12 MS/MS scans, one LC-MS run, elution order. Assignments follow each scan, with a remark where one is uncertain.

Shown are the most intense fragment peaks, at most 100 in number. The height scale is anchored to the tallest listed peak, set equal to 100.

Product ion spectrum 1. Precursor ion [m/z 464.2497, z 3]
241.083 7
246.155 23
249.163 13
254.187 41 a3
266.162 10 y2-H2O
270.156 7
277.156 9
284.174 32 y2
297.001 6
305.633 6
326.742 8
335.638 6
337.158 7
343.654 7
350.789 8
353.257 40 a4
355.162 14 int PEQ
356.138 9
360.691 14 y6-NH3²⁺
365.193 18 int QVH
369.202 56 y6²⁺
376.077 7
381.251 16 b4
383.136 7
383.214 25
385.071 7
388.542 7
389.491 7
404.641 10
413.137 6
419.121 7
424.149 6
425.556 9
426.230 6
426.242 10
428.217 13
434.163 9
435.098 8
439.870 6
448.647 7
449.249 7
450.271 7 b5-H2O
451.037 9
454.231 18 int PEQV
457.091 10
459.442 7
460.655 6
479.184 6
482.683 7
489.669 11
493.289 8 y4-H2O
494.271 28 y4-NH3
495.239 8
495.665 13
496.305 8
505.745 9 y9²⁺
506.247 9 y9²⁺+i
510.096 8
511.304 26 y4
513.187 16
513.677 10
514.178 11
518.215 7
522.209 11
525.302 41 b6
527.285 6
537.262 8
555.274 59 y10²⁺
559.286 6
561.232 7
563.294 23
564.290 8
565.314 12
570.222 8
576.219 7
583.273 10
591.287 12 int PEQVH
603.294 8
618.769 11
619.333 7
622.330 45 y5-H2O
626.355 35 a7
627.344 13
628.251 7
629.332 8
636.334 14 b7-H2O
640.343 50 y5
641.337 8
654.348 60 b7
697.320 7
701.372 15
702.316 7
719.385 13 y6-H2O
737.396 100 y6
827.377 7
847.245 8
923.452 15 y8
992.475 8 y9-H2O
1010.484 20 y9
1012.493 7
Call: VVT(-h2o)VSGEPEQVHK 85%
Theoretical neutral mass: 1389.7252 Da

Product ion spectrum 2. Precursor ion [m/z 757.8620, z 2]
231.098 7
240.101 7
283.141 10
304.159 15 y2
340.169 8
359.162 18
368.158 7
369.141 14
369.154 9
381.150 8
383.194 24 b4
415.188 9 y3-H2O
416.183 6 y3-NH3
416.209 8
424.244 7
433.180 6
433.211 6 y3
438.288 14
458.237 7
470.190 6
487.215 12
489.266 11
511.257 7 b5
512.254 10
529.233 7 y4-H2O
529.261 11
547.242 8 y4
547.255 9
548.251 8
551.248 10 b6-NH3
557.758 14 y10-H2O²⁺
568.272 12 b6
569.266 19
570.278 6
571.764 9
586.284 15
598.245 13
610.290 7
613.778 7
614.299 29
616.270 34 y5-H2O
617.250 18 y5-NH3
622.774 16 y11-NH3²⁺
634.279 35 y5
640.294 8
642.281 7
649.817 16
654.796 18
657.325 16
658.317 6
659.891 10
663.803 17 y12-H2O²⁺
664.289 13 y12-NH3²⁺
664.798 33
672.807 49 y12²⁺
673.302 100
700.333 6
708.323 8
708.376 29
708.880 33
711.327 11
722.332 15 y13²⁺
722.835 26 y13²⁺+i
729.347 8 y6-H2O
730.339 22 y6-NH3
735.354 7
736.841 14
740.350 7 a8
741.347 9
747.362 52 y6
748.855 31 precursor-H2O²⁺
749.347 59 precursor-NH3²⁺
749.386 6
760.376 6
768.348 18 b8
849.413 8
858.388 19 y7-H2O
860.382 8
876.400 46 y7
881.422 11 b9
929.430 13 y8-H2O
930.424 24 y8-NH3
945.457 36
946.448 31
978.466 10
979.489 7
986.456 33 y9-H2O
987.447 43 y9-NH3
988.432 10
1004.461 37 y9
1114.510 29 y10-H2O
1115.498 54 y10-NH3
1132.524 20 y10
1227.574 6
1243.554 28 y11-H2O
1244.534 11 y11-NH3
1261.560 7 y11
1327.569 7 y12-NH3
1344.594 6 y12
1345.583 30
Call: AVT(-h2o)EQGAELSNEER 75% or AVTEQGAE(-h2o)LSNEER 10% or AVTE(-h2o)QGAELSNEER 5%
The site of the modification is ambiguous.

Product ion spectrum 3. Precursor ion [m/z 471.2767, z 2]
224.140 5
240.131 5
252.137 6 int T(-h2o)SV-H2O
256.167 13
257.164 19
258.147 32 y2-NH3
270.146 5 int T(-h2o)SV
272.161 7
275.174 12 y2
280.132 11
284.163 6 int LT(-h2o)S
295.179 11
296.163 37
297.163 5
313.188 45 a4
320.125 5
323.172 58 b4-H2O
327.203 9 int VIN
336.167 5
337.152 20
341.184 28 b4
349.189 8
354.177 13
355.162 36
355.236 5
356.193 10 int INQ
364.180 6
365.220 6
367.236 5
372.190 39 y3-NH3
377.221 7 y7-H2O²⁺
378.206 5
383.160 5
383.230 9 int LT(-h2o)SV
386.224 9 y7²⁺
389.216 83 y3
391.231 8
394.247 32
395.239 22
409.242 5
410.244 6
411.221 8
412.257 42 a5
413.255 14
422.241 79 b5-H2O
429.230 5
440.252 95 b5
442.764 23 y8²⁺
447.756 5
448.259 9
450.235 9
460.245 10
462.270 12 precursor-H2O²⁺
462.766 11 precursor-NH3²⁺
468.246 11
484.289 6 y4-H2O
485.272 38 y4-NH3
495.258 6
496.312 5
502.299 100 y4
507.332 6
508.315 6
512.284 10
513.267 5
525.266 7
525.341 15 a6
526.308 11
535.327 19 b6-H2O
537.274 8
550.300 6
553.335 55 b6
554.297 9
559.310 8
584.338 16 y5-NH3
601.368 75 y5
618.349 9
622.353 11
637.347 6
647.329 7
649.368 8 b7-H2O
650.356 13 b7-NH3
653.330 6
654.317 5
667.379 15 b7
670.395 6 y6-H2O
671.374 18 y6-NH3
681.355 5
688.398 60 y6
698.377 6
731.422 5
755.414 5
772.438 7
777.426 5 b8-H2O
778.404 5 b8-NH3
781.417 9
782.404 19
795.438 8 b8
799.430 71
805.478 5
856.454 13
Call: GLT(-h2o)SVINQK 85% or GLTS(-h2o)VINQK 5%
The site of the modification is ambiguous.
Theoretical neutral mass: 940.5342 Da

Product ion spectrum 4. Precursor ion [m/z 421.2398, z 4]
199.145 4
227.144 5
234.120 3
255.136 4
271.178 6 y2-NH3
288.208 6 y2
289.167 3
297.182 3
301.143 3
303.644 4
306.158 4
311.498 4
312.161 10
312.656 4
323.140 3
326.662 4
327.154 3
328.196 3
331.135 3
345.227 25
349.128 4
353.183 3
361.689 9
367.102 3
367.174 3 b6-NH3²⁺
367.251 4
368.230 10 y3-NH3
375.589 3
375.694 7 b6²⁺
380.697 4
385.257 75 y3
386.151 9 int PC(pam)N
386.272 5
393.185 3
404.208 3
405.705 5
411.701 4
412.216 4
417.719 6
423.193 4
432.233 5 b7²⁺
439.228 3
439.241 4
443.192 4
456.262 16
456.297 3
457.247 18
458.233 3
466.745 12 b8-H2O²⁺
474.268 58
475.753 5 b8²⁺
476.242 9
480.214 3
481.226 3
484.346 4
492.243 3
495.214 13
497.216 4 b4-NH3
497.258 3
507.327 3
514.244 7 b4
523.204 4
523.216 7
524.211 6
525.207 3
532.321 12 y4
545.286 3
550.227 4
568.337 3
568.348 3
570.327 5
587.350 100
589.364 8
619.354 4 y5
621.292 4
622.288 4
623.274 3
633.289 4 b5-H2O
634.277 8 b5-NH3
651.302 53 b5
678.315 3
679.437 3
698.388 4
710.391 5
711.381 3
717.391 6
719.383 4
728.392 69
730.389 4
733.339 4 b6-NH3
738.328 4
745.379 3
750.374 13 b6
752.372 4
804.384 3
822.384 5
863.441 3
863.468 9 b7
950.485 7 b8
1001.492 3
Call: KPC(pam)NHVLSLSFPIR 99%
Theoretical neutral mass: 1680.9134 Da
Termini: one end was not made by the enzyme

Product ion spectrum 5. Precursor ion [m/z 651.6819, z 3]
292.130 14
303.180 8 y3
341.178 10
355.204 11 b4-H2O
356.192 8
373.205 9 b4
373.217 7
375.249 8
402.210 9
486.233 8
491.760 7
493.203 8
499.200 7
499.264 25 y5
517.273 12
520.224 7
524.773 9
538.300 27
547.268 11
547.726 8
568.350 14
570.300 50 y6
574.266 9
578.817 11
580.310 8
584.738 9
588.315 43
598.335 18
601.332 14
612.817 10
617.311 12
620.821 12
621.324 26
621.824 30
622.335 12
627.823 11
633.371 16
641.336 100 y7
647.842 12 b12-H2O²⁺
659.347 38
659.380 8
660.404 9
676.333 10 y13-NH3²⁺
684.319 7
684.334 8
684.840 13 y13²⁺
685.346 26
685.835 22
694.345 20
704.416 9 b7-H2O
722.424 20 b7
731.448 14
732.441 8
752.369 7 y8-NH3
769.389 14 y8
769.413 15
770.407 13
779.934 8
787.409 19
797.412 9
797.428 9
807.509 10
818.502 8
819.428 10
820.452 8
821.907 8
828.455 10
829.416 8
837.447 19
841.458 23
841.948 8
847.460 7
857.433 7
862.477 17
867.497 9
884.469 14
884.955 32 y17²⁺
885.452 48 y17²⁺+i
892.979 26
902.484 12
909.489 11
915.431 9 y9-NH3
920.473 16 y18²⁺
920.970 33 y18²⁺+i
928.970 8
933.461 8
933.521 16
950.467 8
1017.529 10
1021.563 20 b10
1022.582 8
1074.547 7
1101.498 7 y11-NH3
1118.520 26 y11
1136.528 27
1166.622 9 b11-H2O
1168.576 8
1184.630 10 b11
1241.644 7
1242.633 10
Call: LASTLVHLGEYQAAVD(-h2o)GAR 65% or LASTLVHLGE(-h2o)YQAAVDGAR 10%
The site of the modification is ambiguous.

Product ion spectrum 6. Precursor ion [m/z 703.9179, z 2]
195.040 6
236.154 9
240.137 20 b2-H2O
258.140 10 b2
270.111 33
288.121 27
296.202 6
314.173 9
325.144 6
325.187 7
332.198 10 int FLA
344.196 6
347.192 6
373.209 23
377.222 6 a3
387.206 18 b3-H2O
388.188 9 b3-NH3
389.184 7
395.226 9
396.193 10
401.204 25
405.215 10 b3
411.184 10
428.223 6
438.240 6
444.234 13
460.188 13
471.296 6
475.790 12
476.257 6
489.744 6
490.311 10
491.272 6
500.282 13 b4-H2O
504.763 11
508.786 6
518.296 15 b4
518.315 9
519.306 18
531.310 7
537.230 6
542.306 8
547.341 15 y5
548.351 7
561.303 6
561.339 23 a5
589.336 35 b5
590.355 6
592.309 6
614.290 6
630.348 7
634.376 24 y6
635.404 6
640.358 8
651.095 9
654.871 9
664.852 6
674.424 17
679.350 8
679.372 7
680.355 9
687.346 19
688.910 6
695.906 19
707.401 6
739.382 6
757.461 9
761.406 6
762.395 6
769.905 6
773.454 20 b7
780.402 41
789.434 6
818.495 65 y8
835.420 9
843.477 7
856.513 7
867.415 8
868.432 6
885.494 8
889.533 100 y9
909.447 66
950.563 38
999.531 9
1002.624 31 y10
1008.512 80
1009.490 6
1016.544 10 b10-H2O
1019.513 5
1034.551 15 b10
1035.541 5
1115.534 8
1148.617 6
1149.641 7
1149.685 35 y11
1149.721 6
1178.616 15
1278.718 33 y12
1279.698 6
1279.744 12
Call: KEFLALASSSLLK 99%
Theoretical neutral mass: 1405.8181 Da
Termini: one end was not made by the enzyme

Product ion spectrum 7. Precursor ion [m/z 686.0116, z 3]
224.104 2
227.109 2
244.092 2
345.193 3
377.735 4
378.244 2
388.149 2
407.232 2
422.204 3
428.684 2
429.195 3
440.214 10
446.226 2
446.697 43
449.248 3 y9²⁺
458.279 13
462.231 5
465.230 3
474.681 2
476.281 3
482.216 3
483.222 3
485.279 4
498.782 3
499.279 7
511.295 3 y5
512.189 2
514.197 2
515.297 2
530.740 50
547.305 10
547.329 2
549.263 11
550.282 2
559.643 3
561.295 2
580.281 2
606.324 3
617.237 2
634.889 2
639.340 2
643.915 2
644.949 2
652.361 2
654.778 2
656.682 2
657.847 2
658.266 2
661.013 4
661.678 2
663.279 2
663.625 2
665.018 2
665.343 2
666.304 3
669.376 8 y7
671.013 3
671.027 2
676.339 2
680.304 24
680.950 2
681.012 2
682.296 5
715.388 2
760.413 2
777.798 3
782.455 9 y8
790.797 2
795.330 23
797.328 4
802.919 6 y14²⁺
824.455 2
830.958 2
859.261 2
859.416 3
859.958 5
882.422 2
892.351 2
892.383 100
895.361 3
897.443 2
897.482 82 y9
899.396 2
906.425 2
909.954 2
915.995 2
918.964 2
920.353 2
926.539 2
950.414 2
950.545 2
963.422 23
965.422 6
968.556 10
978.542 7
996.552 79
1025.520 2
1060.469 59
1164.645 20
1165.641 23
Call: YSTPRMPWHDIASAVHGK selected as M+3 35%

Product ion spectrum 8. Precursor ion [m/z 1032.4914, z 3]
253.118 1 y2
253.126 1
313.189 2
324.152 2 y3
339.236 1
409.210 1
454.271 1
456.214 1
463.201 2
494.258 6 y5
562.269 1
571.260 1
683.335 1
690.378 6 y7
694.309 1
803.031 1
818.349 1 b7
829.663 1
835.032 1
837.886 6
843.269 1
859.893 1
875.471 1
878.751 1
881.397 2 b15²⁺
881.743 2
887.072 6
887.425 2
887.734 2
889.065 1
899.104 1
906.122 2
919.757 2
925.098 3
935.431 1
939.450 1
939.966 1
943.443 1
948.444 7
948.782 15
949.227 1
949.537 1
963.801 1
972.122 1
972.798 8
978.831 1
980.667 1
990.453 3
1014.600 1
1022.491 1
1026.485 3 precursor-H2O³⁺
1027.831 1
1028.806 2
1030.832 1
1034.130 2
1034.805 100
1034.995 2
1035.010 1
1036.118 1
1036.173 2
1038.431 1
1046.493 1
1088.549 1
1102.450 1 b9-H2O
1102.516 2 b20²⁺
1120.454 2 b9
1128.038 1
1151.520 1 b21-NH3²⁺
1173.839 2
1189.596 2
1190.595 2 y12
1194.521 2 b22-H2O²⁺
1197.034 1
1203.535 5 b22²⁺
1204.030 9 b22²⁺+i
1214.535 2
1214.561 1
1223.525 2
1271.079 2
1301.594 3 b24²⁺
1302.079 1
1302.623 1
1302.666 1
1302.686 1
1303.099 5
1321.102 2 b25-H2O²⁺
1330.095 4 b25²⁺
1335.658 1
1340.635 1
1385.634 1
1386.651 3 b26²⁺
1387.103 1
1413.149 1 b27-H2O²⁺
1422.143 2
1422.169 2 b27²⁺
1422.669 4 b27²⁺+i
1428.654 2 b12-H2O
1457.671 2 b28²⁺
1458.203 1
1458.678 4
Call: ESGYMHIQC(pam)TKPDTVGSALNDSPVGLAAY 90%
Theoretical neutral mass: 3094.4376 Da
Termini: one end was not made by the enzyme

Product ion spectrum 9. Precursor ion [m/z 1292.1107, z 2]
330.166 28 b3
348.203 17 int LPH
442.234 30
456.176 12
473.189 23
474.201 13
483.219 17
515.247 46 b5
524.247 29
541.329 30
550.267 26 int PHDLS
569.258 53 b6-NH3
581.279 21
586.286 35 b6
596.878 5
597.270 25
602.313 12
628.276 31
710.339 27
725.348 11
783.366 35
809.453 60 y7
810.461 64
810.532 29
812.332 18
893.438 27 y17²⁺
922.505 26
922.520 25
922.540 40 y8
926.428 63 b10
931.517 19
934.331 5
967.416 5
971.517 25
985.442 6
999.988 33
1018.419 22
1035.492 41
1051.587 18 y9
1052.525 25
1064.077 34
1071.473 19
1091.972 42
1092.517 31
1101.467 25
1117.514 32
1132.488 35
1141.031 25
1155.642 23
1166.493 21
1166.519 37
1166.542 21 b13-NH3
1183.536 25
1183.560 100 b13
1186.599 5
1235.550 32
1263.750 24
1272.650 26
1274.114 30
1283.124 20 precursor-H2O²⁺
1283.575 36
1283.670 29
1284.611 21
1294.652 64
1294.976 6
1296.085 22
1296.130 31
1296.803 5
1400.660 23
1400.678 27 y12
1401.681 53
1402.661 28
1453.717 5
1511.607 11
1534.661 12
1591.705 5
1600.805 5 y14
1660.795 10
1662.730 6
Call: SEIANAPDGAGSLPC(triox)TELPHDLSLK 40%

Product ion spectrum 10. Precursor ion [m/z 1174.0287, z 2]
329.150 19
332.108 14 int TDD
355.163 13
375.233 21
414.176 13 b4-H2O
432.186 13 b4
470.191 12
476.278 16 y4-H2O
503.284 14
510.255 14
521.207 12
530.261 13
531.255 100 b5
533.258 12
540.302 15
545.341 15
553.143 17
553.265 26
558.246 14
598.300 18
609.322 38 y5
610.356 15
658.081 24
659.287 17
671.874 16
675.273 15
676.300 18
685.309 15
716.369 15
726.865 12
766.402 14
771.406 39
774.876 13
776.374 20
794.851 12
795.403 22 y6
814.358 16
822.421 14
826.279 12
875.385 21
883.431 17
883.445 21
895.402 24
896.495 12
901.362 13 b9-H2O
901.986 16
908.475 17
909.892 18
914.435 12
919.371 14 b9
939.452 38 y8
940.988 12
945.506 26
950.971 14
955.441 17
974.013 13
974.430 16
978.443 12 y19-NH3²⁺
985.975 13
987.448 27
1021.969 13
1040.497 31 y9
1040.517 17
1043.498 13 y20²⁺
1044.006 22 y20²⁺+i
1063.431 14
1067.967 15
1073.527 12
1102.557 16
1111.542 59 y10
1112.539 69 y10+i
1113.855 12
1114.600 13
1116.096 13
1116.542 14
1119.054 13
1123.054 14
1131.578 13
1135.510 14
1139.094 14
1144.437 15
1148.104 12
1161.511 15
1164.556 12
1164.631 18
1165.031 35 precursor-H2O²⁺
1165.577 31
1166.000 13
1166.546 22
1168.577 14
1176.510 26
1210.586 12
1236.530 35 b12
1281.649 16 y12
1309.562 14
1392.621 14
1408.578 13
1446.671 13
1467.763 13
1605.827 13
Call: SC(pam)LGVTDDGM(ox)AVATGSWDSFLK 90%
Theoretical neutral mass: 2346.0508 Da
Termini: one end was not made by the enzyme

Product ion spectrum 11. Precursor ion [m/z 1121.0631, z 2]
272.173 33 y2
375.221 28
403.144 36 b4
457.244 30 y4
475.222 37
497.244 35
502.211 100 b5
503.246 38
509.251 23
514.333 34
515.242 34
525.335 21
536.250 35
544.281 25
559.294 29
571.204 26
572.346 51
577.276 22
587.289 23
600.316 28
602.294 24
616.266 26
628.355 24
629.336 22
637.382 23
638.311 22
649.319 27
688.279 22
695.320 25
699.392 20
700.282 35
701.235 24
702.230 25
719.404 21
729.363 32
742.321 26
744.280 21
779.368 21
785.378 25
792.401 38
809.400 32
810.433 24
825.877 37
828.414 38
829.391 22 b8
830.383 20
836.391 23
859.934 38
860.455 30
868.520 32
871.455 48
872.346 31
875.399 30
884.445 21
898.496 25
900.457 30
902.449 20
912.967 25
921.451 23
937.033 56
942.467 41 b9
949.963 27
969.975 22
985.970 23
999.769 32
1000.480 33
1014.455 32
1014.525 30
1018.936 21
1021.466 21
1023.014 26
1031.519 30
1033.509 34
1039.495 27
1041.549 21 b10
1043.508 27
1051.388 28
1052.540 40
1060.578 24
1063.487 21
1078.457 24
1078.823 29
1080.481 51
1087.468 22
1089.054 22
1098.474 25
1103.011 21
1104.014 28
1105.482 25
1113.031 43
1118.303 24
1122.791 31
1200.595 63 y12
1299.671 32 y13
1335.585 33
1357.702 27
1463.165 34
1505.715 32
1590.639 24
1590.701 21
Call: N(deam)ASEVPMVLVGTQDAISAANPR 25%

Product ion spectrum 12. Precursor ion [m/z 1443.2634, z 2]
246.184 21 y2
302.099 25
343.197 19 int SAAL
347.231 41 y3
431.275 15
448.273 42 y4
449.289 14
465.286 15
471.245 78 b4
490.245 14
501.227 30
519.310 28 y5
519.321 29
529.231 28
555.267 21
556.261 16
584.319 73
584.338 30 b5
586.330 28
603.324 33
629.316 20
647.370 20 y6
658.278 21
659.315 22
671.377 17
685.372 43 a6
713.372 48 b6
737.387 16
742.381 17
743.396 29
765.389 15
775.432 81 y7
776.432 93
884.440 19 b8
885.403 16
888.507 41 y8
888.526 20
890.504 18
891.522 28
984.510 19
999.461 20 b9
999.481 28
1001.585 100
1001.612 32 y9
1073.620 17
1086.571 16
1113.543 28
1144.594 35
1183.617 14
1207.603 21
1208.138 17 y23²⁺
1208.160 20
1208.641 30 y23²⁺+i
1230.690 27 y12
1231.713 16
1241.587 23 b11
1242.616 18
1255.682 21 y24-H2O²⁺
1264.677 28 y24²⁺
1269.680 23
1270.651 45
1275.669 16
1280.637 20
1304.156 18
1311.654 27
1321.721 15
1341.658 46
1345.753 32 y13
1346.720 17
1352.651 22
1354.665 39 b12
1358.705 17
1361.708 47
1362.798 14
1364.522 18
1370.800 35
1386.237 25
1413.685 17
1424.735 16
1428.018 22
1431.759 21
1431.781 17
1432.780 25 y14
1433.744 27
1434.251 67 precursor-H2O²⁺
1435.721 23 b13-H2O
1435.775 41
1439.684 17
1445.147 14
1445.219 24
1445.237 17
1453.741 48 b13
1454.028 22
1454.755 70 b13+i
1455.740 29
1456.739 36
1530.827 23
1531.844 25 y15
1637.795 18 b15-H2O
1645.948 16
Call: DELILEGNDIELVSN(deam)SAALIQQATTVK 65% or DELILEGNDIELVSNSAALIQQATTVK selected as M+1 25%
The extra dalton could be deamidation or an isotope peak.

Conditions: The sample was sourced from Homo sapiens. Sample details: material: cerebral cortex; clinical group: chronic traumatic encephalopathy; extract: sarkosyl-insoluble fraction. The peptides come from proteins digested with trypsin. The mass spectrometer was timsTOF Pro.